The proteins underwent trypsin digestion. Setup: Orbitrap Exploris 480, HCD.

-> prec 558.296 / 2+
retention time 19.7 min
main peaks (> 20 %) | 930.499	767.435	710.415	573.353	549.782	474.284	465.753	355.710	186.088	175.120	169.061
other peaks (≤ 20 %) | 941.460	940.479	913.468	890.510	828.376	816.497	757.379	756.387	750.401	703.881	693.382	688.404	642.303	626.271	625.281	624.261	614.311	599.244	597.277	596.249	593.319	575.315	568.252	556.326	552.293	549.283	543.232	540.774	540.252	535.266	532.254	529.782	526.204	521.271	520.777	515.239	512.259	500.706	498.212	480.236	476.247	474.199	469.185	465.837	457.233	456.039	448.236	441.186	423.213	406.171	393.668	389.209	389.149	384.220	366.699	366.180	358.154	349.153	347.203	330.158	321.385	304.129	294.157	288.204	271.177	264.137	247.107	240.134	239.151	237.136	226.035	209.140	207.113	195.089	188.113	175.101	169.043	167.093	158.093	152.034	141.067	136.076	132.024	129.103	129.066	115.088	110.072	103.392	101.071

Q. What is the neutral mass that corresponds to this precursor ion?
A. Mass (neutral) 1114.577 Da, computed as (m/z − 1.00728) × 2.

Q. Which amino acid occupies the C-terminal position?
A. That is arginine (R).

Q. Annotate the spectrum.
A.
- y1, 175.12
- y2, 288.20
- y3, 474.28
- y4, 573.35
- y5, 710.42
- y5²⁺, 355.71
- y6, 767.44
- y6²⁺, 384.22
- y7, 930.50
- y7²⁺, 465.75
- y8²⁺, 529.78
- b2, 186.09
- b3, 349.15
- b4, 406.17
- b5, 543.23
- b6, 642.30
- b7, 828.38
- b8, 941.46
- y2-NH3, 271.18
- y4-NH3, 556.33
- y5-NH3, 693.38
- y6-NH3, 750.40
- y7-NH3, 913.47
- y8-NH3²⁺, 521.27
- b2-NH3, 169.06
- b4-NH3, 389.15
- b5-NH3, 526.20
- b6-NH3, 625.28
- a2, 158.09
- a5, 515.24
- a6, 614.31
- prec-H2O²⁺, 549.28
- prec-NH3²⁺, 549.78
- internal GH-CO, 167.09
- internal GH, 195.09
- internal HV-CO, 209.14
- internal HV, 237.14
- internal GHV, 294.16
- internal YGH, 358.15
- internal HVW, 423.21
- internal GHVW, 480.24
- Q immonium, 101.07
- H immonium, 110.07
- Y immonium, 136.08

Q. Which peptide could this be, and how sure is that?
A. GQYGHVWLR
Confidence: confident
Likely also present: AYDHHM[+15.9949]LDQSAQKIVETAR [z=4] - y3 347.20, y4 476.25, y5 575.32, y6 688.40, y7 816.50